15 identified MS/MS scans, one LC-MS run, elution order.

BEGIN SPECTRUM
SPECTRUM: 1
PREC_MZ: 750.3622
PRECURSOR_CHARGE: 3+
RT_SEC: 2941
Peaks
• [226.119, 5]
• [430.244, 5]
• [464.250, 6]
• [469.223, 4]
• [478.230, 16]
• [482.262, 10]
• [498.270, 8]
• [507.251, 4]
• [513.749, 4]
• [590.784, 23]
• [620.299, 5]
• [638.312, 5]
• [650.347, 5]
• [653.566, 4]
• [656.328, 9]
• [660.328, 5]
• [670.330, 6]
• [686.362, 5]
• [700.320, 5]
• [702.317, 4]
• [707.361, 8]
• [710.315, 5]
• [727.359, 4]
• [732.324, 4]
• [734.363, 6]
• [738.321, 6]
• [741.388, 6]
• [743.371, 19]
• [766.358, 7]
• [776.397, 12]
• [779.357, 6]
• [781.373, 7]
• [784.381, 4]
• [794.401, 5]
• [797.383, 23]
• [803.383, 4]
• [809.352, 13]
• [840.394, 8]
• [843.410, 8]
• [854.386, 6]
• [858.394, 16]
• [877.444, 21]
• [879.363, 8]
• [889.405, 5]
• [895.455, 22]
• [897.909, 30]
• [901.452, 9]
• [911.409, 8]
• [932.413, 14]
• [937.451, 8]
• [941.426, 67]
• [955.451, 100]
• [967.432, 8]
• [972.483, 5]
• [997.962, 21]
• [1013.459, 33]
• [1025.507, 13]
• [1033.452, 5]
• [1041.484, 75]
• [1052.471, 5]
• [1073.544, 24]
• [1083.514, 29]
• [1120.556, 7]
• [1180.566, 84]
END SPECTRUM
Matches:
- SSPPTSVPAGSTPGAPDSTAEHAK - high
Modifications: none
Chemical formula: C94H149N27O37
Bonds covered: 7 of 23
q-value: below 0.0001
Observed mass: 2248.065 Da
Annotation:
743.37,y7+
858.39,y8+
955.45,y9+
478.23,y9++
513.75,y10++
1083.51,y11+
1180.57,y12+
590.78,y12++
797.38,y17++
656.33,b7+
840.39,y8-H2O+
937.45,y9-H2O+
469.22,y9-H2O++
638.31,b7-H2O+
226.12,PAG internal
482.26,PPTSV internal

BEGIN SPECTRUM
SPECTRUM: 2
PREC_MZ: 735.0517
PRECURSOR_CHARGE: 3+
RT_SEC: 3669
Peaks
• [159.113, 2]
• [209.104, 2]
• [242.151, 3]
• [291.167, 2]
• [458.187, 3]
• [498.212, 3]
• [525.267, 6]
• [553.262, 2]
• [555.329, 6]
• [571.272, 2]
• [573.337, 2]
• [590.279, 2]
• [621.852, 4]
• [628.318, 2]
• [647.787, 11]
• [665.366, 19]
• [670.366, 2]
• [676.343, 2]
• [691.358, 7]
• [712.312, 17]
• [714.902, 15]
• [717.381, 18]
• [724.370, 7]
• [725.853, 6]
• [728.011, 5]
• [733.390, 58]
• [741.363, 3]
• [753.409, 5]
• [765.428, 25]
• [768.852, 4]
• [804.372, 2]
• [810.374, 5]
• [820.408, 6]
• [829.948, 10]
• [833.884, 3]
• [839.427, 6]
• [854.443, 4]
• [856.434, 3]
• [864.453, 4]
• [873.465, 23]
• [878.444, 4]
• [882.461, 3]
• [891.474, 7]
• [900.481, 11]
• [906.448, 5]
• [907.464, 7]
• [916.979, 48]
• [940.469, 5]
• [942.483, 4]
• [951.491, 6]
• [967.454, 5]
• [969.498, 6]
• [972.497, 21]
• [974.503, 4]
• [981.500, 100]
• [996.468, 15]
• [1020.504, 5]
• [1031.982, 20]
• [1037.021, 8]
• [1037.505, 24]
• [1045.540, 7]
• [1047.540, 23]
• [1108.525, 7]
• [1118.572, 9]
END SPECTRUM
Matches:
- LQESSETVSGGGVSSLAVSRPR - high
Modifications: none
Chemical formula: C90H155N29O35
Bonds covered: 9 of 21
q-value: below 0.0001
Observed mass: 2202.133 Da
Annotation:
621.85,y13++
665.37,y14++
714.90,y15++
765.43,y16++
829.95,y17++
873.47,y18++
916.98,y19++
981.50,y20++
1045.54,y21++
242.15,b2+
864.45,y18-H2O++
972.50,y20-H2O++
1037.02,y21-NH3++

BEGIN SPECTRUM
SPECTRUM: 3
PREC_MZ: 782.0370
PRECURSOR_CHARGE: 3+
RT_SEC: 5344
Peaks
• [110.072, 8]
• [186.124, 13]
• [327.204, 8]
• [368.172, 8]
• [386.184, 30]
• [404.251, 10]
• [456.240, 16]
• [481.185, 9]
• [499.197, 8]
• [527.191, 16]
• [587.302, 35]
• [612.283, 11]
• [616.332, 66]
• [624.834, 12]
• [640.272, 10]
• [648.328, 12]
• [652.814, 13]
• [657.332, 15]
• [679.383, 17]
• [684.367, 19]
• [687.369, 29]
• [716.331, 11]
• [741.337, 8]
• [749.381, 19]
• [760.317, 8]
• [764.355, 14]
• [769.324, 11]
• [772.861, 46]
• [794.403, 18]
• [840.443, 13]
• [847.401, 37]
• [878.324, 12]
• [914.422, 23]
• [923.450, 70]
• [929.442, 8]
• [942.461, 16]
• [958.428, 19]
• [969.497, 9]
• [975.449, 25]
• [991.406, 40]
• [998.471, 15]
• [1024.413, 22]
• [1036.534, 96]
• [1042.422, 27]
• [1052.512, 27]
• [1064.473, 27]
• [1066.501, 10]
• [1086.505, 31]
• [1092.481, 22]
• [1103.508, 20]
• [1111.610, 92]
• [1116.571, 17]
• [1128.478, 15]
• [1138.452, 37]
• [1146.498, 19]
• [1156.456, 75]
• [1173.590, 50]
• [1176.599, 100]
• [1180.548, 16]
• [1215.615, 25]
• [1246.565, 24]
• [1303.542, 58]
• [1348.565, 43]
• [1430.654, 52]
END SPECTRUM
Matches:
- NVLEIGC(cam)QPTEQQC(cam)APDGLSK - high
Modifications: carbamidomethylation on C7 and carbamidomethylation on C14
Chemical formula: C96H158N28O36S2
Bonds covered: 9 of 20
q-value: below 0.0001
Observed mass: 2343.089 Da
Annotation:
404.25,y4+
616.33,y6+
687.37,y7+
847.40,y8+
975.45,y9+
1103.51,y10+
1430.65,y13+
327.20,b3+
456.24,b4+
914.42,b8+
958.43,y9-NH3+
1086.51,y10-NH3+
186.12,a2+

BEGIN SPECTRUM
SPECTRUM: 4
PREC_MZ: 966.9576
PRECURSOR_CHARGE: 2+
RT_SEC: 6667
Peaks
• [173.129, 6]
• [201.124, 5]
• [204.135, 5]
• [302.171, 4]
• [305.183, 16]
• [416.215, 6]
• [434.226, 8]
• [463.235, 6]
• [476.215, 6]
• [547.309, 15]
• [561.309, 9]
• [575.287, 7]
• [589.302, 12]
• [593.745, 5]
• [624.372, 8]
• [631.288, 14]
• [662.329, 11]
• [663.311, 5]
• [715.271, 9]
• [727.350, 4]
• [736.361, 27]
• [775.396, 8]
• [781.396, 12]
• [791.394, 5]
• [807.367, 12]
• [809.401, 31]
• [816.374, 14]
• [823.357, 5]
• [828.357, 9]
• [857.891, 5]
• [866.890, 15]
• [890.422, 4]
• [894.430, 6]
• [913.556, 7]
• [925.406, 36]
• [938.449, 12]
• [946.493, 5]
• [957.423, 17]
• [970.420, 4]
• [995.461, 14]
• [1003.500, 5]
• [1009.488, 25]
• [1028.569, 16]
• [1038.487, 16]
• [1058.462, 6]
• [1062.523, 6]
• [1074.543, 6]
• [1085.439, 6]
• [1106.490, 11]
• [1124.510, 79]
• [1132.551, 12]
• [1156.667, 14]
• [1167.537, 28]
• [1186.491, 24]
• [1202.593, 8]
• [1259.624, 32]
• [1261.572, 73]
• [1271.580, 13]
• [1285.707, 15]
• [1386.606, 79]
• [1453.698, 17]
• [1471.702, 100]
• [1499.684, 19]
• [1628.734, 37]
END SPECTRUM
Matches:
- TVTC(cam)PLHDAEFDLETGK - very high
Modifications: carbamidomethylation on C4
Chemical formula: C83H129N21O30S
Bonds covered: 13 of 16
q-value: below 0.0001
Observed mass: 1931.901 Da
Annotation:
204.14,y2+
305.18,y3+
434.23,y4+
547.31,y5+
662.33,y6+
938.45,y8+
1009.49,y9+
1261.57,y11+
631.29,y11++
1471.70,y13+
736.36,y13++
816.37,y14++
866.89,y15++
201.12,b2+
302.17,b3+
809.40,b7+
995.46,b9+
1124.51,b10+
1271.58,b11+
1386.61,b12+
1499.68,b13+
1628.73,b14+
416.22,y4-H2O+
1453.70,y13-H2O+
727.35,y13-H2O++
807.37,y14-H2O++
857.89,y15-H2O++
791.39,b7-H2O+
1106.49,b10-H2O+
173.13,a2+
663.31,PLHDAE internal

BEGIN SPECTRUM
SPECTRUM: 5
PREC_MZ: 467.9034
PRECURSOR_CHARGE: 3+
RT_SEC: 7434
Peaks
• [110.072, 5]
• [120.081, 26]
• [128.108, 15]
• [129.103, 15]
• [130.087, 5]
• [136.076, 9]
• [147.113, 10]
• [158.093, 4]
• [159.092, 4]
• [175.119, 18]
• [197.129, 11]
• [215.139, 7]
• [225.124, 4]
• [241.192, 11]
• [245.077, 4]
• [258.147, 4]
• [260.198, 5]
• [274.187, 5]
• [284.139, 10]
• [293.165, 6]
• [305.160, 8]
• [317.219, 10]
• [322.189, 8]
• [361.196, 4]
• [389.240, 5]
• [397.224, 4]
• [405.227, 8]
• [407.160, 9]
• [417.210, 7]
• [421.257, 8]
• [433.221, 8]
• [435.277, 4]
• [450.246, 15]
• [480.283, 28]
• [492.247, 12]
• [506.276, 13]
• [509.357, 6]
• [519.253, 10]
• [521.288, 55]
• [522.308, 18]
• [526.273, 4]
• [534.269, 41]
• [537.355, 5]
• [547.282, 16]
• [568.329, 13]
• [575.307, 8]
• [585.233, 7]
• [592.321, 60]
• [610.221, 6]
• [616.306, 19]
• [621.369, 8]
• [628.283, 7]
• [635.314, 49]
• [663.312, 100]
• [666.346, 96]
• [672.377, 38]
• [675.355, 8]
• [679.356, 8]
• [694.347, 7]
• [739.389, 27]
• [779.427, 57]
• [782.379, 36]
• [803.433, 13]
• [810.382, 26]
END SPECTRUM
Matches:
- RTFEEFAAQFR - very high
Modifications: none
Chemical formula: C64H92N18O18
Bonds covered: 8 of 10
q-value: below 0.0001
Observed mass: 1400.688 Da
Annotation:
175.12,y1+
322.19,y2+
450.25,y3+
521.29,y4+
592.32,y5+
739.39,y6+
405.23,b3+
534.27,b4+
663.31,b5+
810.38,b6+
158.09,y1-NH3+
305.16,y2-NH3+
433.22,y3-NH3+
506.28,a4+
635.31,a5+
120.08,imm. F

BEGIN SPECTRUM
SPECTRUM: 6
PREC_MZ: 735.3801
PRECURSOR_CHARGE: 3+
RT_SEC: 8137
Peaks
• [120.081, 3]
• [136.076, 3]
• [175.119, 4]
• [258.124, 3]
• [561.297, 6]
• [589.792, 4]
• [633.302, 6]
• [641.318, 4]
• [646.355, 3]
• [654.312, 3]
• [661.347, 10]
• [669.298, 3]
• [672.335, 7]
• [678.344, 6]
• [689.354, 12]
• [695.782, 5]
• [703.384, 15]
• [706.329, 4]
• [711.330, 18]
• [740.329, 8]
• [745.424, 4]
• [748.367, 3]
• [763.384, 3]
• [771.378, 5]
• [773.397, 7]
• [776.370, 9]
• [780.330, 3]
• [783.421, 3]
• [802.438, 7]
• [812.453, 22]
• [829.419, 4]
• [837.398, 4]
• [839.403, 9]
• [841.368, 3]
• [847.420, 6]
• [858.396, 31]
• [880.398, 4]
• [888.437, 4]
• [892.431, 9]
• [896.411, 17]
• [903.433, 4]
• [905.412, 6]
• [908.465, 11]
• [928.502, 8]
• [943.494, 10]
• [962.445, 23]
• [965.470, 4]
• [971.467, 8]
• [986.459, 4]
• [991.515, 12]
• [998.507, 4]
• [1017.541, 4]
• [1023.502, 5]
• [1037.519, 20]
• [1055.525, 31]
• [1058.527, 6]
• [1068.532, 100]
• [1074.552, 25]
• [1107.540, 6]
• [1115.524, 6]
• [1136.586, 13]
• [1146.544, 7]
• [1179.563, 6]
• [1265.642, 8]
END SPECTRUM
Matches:
- AGAANLDVVQEVEYVKQENK - high
Modifications: none
Chemical formula: C95H154N26O34
Bonds covered: 5 of 19
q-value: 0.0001
Observed mass: 2203.118 Da
Annotation:
646.36,y5+
745.42,y6+
1037.52,y8+
1136.59,y9+
1265.64,y10+
1068.53,b11+
1058.53,y19-NH3++
136.08,imm. Y

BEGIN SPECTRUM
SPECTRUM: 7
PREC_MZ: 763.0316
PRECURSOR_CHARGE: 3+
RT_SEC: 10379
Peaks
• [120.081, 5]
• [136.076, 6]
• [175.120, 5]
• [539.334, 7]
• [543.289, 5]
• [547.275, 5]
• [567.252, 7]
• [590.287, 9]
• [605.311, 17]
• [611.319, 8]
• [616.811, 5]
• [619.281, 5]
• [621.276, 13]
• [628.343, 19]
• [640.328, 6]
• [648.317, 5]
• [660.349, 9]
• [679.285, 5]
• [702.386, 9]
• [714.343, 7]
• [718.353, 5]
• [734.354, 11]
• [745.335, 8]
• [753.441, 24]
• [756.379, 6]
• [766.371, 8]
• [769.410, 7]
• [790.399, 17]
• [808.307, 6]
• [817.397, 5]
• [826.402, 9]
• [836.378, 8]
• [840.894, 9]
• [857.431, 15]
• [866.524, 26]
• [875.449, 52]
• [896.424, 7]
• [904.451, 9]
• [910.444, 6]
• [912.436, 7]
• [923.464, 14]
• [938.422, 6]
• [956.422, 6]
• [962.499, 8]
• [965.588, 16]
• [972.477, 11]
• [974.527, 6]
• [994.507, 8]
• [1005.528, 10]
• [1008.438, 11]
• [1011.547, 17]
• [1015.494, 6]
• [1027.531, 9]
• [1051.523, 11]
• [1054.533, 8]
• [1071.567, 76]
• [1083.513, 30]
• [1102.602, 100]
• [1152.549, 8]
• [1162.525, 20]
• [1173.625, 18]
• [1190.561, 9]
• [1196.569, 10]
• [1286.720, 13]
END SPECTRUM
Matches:
- FTC(cam)FLGTM(ox)QNPVNTLDEGVK - high
Modifications: carbamidomethylation on C3 and oxidation on M8
Chemical formula: C99H155N25O33S2
Bonds covered: 5 of 19
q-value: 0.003
Observed mass: 2286.073 Da
Annotation:
547.28,y5+
660.35,y6+
875.45,y8+
974.53,y9+
1071.57,y10+
857.43,y8-H2O+
1054.53,y10-NH3+
640.33,PVNTLD internal
120.08,imm. F

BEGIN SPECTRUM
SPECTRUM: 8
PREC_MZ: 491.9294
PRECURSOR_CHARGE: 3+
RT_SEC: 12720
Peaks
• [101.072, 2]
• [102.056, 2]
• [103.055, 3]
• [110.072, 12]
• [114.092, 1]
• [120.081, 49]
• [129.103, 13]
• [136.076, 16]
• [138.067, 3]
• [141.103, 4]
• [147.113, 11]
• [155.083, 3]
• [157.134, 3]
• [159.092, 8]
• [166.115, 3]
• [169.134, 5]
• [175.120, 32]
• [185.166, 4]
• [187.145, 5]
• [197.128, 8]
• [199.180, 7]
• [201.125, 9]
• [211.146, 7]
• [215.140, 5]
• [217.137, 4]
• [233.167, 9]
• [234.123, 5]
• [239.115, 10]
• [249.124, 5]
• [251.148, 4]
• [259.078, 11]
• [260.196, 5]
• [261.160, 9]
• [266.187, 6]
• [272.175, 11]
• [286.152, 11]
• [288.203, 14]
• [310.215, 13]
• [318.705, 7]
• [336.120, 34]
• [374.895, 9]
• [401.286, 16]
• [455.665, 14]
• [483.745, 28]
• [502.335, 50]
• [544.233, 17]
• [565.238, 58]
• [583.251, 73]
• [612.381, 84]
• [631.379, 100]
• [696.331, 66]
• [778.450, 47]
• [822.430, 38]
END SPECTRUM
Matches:
- HTGTADLFETLLR - very high
Modifications: none
Chemical formula: C65H104N18O21
Bonds covered: 8 of 12
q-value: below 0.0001
Observed mass: 1472.766 Da
Annotation:
175.12,y1+
288.20,y2+
401.29,y3+
502.34,y4+
631.38,y5+
778.45,y6+
239.12,b2+
583.25,b6+
696.33,b7+
565.24,b6-H2O+
187.15,TL-CO internal
197.13,TL-H2O internal
215.14,TL internal
233.17,LF-CO internal
261.16,LF internal
102.06,imm. E
110.07,imm. H
120.08,imm. F

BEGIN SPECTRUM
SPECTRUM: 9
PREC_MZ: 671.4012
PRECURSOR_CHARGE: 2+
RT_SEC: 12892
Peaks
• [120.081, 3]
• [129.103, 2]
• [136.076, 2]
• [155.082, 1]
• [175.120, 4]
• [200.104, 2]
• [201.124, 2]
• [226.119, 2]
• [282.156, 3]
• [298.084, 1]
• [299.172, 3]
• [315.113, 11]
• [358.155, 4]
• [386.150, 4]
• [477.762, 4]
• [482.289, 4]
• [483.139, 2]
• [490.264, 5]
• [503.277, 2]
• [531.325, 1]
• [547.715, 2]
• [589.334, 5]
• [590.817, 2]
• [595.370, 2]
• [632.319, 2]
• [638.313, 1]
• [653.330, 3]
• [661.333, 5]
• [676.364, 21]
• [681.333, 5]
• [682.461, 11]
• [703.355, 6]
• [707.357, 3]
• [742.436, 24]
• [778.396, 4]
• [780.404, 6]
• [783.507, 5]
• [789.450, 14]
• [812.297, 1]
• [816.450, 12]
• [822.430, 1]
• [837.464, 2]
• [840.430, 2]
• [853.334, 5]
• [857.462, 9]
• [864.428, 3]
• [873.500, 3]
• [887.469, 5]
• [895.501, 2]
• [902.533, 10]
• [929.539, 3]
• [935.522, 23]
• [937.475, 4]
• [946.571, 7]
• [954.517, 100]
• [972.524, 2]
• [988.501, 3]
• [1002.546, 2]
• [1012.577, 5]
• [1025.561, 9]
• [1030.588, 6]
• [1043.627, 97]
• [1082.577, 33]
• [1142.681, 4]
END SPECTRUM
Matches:
- QAVPYTPLALLR - very high
Modifications: none
Chemical formula: C63H104N16O16
Bonds covered: 6 of 11
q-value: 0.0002
Observed mass: 1340.788 Da
Annotation:
175.12,y1+
682.46,y6+
783.51,y7+
946.57,y8+
1043.63,y9+
200.10,b2+
299.17,b3+
929.54,y8-NH3+
136.08,imm. Y
Probable second peptide in the scan: IC(cam)C(cam)YAQGMQLLSVVSER/3 at m/z 671.99, with y4+ 490.26, y5+ 589.33, y6+ 676.36, y7+ 789.45, b7+ 853.33, y8+ 902.53, y9+ 1030.59

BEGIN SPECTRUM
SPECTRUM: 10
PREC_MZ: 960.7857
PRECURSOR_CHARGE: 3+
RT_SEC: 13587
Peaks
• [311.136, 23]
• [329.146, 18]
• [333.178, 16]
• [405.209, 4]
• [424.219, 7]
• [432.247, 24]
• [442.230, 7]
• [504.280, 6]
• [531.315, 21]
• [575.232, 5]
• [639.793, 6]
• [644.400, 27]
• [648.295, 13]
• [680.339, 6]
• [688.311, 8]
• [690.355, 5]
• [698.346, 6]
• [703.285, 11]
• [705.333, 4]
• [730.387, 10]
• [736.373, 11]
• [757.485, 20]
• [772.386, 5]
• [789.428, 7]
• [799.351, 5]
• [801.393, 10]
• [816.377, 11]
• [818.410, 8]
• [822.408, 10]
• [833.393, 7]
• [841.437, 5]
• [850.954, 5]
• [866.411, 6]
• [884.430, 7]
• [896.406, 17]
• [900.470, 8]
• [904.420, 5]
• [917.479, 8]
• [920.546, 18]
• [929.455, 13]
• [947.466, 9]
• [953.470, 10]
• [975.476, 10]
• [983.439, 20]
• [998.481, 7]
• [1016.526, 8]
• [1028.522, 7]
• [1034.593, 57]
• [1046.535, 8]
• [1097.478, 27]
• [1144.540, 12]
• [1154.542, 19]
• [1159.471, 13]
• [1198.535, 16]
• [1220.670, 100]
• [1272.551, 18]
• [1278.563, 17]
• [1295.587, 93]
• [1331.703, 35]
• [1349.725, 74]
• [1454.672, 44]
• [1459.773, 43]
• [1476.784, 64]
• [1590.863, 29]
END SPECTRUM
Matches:
- DTWTEPYHELLSLPTNSC(cam)SFAQGAR - high
Modifications: carbamidomethylation on C18
Chemical formula: C126H186N34O42S
Bonds covered: 8 of 24
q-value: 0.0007
Observed mass: 2879.335 Da
Annotation:
736.37,y7+
896.41,y8+
983.44,y9+
1097.48,y10+
1198.54,y11+
1295.59,y12+
648.30,y12++
1159.47,b9+
1272.55,b10+
1278.56,y12-NH3+
1454.67,b12-H2O+
Probable second peptide in the scan: EAQLQQWNYLLVVGEK/2 at m/z 959.51, with b3+ 329.15, y3+ 333.18, y4+ 432.25, b4+ 442.23, y5+ 531.32, y6+ 644.40, b6+ 698.35, y7+ 757.49, b7+ 884.43, y8+ 920.55, y9+ 1034.59, y10+ 1220.67, y12+ 1476.78

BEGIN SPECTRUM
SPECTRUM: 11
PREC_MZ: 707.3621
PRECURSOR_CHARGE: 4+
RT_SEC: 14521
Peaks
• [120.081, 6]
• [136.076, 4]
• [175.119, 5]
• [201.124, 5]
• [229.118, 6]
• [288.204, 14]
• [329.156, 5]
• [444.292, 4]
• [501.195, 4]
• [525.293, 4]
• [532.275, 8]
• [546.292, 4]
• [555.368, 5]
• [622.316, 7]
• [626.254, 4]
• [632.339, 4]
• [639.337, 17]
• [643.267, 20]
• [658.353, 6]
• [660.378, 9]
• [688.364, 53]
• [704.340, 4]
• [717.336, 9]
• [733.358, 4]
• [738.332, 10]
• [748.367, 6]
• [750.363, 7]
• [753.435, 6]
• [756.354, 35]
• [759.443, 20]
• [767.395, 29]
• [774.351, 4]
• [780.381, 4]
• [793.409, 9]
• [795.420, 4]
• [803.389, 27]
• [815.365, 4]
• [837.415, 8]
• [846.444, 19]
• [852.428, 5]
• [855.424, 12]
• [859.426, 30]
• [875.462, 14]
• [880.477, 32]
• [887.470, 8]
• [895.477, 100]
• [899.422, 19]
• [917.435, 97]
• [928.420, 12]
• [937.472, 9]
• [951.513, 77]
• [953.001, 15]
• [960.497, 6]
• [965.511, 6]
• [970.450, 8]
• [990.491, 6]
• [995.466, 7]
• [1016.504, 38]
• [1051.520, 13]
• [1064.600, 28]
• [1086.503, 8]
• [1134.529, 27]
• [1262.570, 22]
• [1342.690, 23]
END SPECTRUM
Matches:
- ATVEDLGDYLHNTGYLIALQNHVNR - high
Modifications: none
Chemical formula: C124H192N36O40
Bonds covered: 9 of 24
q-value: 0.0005
Observed mass: 2825.419 Da
Annotation:
175.12,y1+
525.29,y4+
639.34,y5+
767.40,y6+
880.48,y7+
951.51,y8+
1064.60,y9+
875.46,y15++
852.43,y22+++
750.36,y6-NH3+
136.08,imm. Y

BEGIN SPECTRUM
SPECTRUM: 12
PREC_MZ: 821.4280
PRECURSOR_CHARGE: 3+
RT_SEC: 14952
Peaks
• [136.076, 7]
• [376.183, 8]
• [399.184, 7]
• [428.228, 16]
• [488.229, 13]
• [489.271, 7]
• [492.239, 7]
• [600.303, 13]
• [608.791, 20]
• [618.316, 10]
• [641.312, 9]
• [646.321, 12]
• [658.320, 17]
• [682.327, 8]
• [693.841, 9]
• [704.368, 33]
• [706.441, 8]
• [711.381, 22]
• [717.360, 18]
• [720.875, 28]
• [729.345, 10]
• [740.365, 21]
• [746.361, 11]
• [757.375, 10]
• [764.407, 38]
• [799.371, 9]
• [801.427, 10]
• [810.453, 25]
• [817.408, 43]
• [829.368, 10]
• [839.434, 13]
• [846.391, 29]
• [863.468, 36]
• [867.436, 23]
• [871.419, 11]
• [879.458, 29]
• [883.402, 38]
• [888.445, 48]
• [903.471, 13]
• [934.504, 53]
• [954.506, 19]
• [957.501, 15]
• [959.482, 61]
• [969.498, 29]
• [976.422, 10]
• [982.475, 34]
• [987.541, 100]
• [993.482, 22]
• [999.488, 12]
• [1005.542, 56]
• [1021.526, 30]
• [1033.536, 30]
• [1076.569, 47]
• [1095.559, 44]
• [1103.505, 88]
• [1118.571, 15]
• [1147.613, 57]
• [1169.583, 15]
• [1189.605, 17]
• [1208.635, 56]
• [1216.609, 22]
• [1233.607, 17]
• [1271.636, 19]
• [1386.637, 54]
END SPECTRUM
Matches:
- RVSTSDAEEQLVAAAAVYIQQGR - very high
Modifications: none
Chemical formula: C104H172N32O37
Bonds covered: 12 of 22
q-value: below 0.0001
Observed mass: 2461.262 Da
Annotation:
764.41,y6+
863.47,y7+
934.50,y8+
1005.54,y9+
1076.57,y10+
1147.61,y11+
646.32,b6+
717.36,b7+
846.39,b8+
488.23,b9++
1103.51,b10+
608.79,b11++
658.32,b12++
693.84,b13++
957.50,y18-H2O++
829.37,b8-NH3+
618.32,a6+
136.08,imm. Y
Probable second peptide in the scan: FHLALEVGSMDDALAAAQEINDK/3 at m/z 820.07, with y3+ 376.18, b6+ 711.38, y6+ 746.36, b13+ 1386.64

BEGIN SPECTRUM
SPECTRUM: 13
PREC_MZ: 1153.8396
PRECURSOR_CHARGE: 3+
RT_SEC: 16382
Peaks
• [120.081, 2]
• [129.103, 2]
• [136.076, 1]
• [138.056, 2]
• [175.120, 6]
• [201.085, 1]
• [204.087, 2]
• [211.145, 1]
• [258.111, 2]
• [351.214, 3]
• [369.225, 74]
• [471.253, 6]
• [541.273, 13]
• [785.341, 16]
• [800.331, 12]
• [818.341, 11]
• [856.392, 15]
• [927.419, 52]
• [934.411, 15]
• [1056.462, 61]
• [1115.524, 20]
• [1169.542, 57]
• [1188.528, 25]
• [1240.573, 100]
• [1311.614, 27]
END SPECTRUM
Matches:
- TAGEAC(cam)DLLQEAEQEESESAAALEAAEDGDPPR - high
Modifications: carbamidomethylation on C6
Chemical formula: C139H219N39O62S
Bonds covered: 12 of 32
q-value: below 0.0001
Observed mass: 3458.497 Da
Annotation:
175.12,y1+
369.23,y3+
541.27,y5+
785.34,y7+
856.39,y8+
927.42,y9+
1056.46,y10+
1169.54,y11+
1240.57,y12+
1311.61,y13+
818.34,b8+
1188.53,b11+
351.21,y3-H2O+
800.33,b8-H2O+
201.09,EA internal
258.11,QE internal

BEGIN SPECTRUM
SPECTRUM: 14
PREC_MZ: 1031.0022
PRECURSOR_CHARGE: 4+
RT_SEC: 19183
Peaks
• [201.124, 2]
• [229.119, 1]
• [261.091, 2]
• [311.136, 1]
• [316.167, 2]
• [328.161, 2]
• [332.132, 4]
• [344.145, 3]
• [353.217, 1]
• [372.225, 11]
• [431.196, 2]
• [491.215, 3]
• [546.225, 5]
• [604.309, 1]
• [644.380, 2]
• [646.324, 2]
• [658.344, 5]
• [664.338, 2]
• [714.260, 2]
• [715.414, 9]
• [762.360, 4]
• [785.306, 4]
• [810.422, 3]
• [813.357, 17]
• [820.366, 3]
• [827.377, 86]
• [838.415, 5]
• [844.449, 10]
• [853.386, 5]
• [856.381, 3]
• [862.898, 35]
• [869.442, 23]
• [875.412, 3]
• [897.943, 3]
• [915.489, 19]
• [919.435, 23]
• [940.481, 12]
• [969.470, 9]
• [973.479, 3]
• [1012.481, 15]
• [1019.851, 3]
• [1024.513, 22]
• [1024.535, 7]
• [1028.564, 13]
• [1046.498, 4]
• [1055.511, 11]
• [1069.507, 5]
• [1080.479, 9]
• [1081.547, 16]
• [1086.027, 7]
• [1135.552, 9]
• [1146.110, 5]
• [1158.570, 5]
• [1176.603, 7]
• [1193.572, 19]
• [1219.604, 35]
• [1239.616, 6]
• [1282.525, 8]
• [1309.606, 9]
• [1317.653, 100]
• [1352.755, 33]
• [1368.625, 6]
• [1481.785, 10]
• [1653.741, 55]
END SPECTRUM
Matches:
- MEAVDISEAEKYSGDLIVFSVLAPGC(cam)FHDAPNASQPQK - high
Modifications: carbamidomethylation on C26
Chemical formula: C181H278N46O60S2
Bonds covered: 18 of 37
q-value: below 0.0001
Observed mass: 4119.980 Da
Annotation:
372.23,y3+
658.34,y6+
869.44,y8+
940.48,y9+
1055.51,y10+
1653.74,y15+
827.38,y15++
862.90,y16++
919.44,y17++
646.32,y18+++
1012.48,y19++
1086.03,y20++
1135.55,y21++
973.48,y27+++
261.09,b2+
332.13,b3+
431.20,b4+
546.23,b5+
813.36,b15++
1239.62,y23-H2O++
201.12,IS internal
Probable second peptide in the scan: DIDFLTDVHTPLSEVM(ox)TSDLVVGHEPVQLAEANELLR/4 at m/z 1030.52, with b2+ 229.12, b3+ 344.15, b4+ 491.22, y6+ 715.41, y7+ 844.45, y8+ 915.49, y12+ 1352.76

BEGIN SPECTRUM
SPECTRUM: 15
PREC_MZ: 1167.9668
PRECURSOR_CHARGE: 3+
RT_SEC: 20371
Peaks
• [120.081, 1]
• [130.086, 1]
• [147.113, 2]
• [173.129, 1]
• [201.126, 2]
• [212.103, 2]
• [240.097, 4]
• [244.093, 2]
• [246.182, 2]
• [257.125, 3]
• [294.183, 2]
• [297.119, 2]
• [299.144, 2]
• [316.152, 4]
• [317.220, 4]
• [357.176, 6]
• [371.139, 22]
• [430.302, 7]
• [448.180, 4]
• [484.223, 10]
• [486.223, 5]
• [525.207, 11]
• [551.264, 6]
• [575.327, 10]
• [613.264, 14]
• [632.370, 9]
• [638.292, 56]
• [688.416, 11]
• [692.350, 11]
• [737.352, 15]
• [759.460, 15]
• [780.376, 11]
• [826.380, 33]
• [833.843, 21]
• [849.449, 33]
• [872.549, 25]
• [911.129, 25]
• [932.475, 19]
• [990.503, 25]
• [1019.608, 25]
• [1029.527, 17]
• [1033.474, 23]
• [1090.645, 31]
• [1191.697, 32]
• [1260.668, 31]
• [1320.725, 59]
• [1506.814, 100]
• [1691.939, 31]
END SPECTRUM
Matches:
- QQGGGNLVLPVHQLLQENEQQTAFLDTIIAVK - high
Modifications: none
Chemical formula: C155H253N43O49
Bonds covered: 10 of 31
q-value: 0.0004
Observed mass: 3500.879 Da
Annotation:
147.11,y1+
246.18,y2+
317.22,y3+
430.30,y4+
759.46,y7+
872.55,y8+
1019.61,y9+
1090.65,y10+
1191.70,y11+
257.13,b2+
130.09,y1-NH3+
1260.67,y22-H2O++
240.10,b2-NH3+
297.12,b3-NH3+
525.21,b6-NH3+
638.29,b7-NH3+
737.35,b8-NH3+
849.45,b9-H2O+
575.33,PVHQL internal
688.42,PVHQLL internal
120.08,imm. F

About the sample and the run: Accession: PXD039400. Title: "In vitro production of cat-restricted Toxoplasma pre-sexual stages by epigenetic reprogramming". Organisms in this study: Homo sapiens and Toxoplasma gondii RH. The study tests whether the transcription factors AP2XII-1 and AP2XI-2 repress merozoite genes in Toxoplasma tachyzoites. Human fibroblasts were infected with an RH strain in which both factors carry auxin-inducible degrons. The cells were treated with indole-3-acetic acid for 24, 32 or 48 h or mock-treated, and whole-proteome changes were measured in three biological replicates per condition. Experimental condition: strain: RH AP2XII-1 mAID / AP2XI-2 mAID; material: infected human foreskin fibroblast cells; genotype: AP2XII-1 and AP2XI-2 conditional double knockdown (auxin-inducible degron); treatment: indole-3-acetic acid (AP2 depletion); time: 48 h; medium: DMEM with 10% fetal bovine serum. Enzyme used for proteolysis: trypsin. MS instrument: Q Exactive HF.